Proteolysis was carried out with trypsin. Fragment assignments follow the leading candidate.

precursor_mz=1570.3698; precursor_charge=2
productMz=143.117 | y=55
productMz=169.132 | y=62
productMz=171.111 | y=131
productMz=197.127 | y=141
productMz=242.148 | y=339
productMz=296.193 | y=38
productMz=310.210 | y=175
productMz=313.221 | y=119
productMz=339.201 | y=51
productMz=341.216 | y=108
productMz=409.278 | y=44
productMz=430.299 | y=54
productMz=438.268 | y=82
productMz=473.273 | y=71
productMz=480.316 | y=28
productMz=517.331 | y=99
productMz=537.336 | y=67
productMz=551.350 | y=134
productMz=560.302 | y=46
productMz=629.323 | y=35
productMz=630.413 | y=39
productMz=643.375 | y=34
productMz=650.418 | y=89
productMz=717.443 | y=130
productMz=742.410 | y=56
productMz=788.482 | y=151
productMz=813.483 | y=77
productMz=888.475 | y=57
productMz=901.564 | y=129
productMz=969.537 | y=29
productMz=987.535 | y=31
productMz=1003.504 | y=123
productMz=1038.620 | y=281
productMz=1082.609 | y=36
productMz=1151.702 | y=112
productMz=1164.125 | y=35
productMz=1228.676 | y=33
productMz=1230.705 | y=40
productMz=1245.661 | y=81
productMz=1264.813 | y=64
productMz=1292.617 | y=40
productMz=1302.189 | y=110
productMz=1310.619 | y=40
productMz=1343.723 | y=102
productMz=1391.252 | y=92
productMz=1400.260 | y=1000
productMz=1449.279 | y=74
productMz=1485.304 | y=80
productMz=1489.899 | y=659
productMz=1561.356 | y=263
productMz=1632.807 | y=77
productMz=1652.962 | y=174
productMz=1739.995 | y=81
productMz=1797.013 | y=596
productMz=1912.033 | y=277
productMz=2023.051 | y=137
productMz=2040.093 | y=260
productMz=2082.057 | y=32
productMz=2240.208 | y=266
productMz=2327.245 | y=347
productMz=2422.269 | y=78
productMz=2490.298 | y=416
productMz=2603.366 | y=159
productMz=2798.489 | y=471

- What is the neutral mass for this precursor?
  Subtract 1.00728 from the m/z and multiply the result by 2: 3138.725 Da.

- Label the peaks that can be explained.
  430.299 [y4] | 517.331 [y5] | 630.413 [y6] | 717.443 [y7] | 788.482 [y8] | 901.564 [y9] | 1038.620 [y10] | 1151.702 [y11] | 1489.899 [y14] | 1652.962 [y15] | 1739.995 [y16] | 1797.013 [y17] | 1912.033 [y18] | 2040.093 [y19] | 2240.208 [y21] | 2327.245 [y22] | 1164.125 [y22^2+] | 2490.298 [y23] | 1245.661 [y23^2+] | 2603.366 [y24] | 1302.189 [y24^2+] | 1400.260 [y26^2+] | 1485.304 [y28^2+] | 171.111 [b2] | 242.148 [b3] | 341.216 [b4] | 438.268 [b5] | 537.336 [b6] | 650.418 [b7] | 813.483 [b8] | 987.535 [b10] | 1228.676 [b12] | 1343.723 [b13] | 2023.051 [y19-NH3] | 1391.252 [y26-H2O^2+] | 969.537 [b10-H2O] | 1082.609 [b11-H2O] | 1632.807 [b16-H2O] | 143.117 [a2] | 313.221 [a4] | 1561.356 [p-H2O^2+] | 169.132 [internal VP-CO] | 197.127 [internal VP] | 296.193 [internal VPV] | 310.210 [internal PVI] | 339.201 [internal PQL] | 409.278 [internal VPVI] | 473.273 [internal PVIY] | 560.302 [internal PVIYS]

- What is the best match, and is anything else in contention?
  VAAVPVIYSSLQDGSYPQLLHLASLSGILK
Posterior probability: 99%

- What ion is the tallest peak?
  m/z 1400.260 is assigned as y26^2+, that is, the last 26 residues (PVIYSSLQDGSYPQLLHLASLSGILK), charge 2+.

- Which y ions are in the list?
  y4, y5, y6, y7, y8, y9, y10, y11, y14, y15, y16, y17, y18, y19, y21, y22, y23, y24, y26 and y28.